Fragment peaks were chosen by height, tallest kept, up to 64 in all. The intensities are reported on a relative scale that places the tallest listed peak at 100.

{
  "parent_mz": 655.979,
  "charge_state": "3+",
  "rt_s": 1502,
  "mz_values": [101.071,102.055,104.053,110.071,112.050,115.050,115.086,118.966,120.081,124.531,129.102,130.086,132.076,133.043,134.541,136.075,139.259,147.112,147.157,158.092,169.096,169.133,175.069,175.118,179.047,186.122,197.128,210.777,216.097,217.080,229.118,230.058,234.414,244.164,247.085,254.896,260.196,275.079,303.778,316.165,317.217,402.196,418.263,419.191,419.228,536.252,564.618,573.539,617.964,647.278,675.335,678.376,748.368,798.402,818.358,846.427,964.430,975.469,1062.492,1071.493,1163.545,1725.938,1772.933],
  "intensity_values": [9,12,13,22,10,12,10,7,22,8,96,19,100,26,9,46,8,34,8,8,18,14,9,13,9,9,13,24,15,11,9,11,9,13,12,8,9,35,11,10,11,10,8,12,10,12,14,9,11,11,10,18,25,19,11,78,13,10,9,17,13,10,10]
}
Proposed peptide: NC[Carbamidomethyl]PVFK[Carbamidomethyl]TSHC[Carbamidomethyl]PYTGLK
Match confidence: moderate
Measured neutral mass: 1964.915 Da
Ion assignments:
imm(H) 110.071
imm(F) 120.081
y_1-H2O 129.102
y_1-NH3 130.086
imm(C(cam)) 133.043
imm(Y) 136.075
y_1 147.112
a_2 247.085
y_2 260.196
b_2 275.079
y_3 317.217
b_6++ 402.196
y_4 418.263
internal-PYTG 419.191
y_14+++ 564.618
y_15+++ 617.964
y_6 678.376
y_12++ 748.368
y_14++ 846.427
y_8 975.469
y_9 1062.492
y_10 1163.545

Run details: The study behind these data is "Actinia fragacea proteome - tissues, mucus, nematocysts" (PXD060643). Biological source: Actinia fragacea. Sample conditions: extract: SDT buffer protein extract, trypsin digest. Digestion: trypsin. The instrument was Q Exactive HF, and the fragmentation method was HCD.